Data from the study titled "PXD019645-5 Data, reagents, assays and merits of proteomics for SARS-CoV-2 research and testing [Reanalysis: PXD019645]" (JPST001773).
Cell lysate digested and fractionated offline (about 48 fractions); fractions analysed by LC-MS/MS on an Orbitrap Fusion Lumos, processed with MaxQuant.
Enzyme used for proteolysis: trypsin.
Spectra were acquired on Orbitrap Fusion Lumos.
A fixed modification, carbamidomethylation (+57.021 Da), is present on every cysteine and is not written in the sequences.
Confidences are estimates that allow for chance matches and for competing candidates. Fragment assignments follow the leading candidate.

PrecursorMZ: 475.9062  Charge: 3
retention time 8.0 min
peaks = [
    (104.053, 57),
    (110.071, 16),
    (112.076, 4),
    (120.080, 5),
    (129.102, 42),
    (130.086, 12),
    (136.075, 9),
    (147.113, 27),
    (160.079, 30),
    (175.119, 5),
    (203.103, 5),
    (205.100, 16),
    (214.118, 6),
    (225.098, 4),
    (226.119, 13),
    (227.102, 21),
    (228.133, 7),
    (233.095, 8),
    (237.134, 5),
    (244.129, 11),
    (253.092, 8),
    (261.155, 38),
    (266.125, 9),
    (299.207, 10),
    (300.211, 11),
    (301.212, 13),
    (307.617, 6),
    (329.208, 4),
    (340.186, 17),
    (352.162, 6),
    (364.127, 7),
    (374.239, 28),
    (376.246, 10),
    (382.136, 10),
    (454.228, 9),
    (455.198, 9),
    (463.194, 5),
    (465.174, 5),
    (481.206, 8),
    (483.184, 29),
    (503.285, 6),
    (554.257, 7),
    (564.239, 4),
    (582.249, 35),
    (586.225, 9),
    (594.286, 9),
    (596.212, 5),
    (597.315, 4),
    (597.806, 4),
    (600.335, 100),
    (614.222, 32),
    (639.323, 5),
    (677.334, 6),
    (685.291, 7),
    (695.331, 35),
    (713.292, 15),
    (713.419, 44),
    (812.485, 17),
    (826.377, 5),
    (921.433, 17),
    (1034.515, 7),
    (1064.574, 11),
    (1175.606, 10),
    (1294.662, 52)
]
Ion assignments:
147.11 → y_1 +K
261.16 → y_2 +N
374.24 → y_3 +L
503.29 → y_4 +E
600.34 → y_5 +P
713.42 → y_6 +L
812.49 → y_7 +V
1064.57 → y_9 +DH
597.32 → y_10 2+ +E
1294.66 → y_11 +T
233.10 → b_2 +MT
614.22 → b_5 +EDH
307.62 → b_5 2+
713.29 → b_6 +V
826.38 → b_7 +L
129.10 → y_1-H2O
130.09 → y_1-NH3
244.13 → y_2-NH3
1175.61 → y_10-H2O
639.32 → y_11-NH3 2+
596.21 → b_5-H2O
205.10 → a_2
586.23 → a_5
225.10 → DH-CO internal
227.10 → PE internal
228.13 → LN internal
237.13 → HV internal
253.09 → DH internal
340.19 → LPE internal
352.16 → DHV internal
364.13 → EDH-H2O internal
382.14 → EDH internal
454.23 → PELN internal
481.21 → EDHV internal
483.18 → TEDH internal
104.05 → imm(M)
110.07 → imm(H)
Peptide candidates:
1. MTEDHVLPELNK (99%)
Molecular formula: C61H100N16O21S | Calculated mass: 1424.6970 Da | Precursor mass error: -0.1 ppm | Share of listed intensity explained: 71% | Cleavages seen: 10 of 11 | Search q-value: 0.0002 | Precursor neutral mass: 1424.697 Da